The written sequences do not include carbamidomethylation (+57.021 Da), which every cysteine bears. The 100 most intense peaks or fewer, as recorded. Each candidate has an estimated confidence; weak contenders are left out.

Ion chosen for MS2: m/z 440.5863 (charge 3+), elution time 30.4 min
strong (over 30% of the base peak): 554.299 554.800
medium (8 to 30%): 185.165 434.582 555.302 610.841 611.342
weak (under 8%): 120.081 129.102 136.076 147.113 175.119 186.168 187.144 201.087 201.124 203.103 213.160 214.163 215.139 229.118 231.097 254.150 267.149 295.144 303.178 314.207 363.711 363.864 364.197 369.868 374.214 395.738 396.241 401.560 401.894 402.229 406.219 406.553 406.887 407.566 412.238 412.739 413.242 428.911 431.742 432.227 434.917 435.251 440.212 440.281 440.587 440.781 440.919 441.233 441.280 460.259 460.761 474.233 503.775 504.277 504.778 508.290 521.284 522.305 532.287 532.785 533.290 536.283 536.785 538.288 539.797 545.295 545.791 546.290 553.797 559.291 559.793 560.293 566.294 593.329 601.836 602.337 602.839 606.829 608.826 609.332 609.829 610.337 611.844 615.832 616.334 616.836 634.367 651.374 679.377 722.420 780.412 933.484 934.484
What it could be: {"VLTSERLFAQR": 0.90}
Modifications: none
Formula: C58H98N18O17
Order not shown by the fragments: none
Assigned peaks:
- 175.119: y_1
- 303.178: y_2
- 374.214: y_3
- 521.284: y_4
- 634.367: y_5
- 395.738: y_6++
- 460.259: y_7++
- 503.775: y_8++
- 554.299: y_9++
- 369.868: y_9+++
- 610.841: y_10++
- 407.566: y_10+++
- 213.160: b_2
- 314.207: b_3
- 545.295: y_9-H2O++
- 601.836: y_10-H2O++
- 185.165: a_2
- 434.582: precursor-H2O+++
- 440.587: precursor+++
- 187.144: int(LT-CO)
- 215.139: int(LT)
- 474.233: int(TSER)
- 120.081: imm(F)
- 186.168: a_2 iso1
- 214.163: b_2 iso1
- 396.241: y_6++ iso1
- 434.917: precursor-H2O+++ iso1
- 435.251: precursor-H2O+++ iso2
- 440.919: precursor+++ iso1
- 460.761: y_7++ iso1
- 504.277: y_8++ iso1
- 504.778: y_8++ iso2
- 545.791: y_9-H2O++ iso1
- 546.290: y_9-H2O++ iso2
- 554.800: y_9++ iso1
- 555.302: y_9++ iso2
- 602.337: y_10-H2O++ iso1
- 602.839: y_10-H2O++ iso2
- 611.342: y_10++ iso1
- 611.844: y_10++ iso2

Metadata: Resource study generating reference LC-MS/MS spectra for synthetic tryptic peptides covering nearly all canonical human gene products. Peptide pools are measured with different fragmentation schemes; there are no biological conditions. Recorded for this sample: run type: standard. Precursor fragmentation: HCD. These are synthetic peptides, not a digest.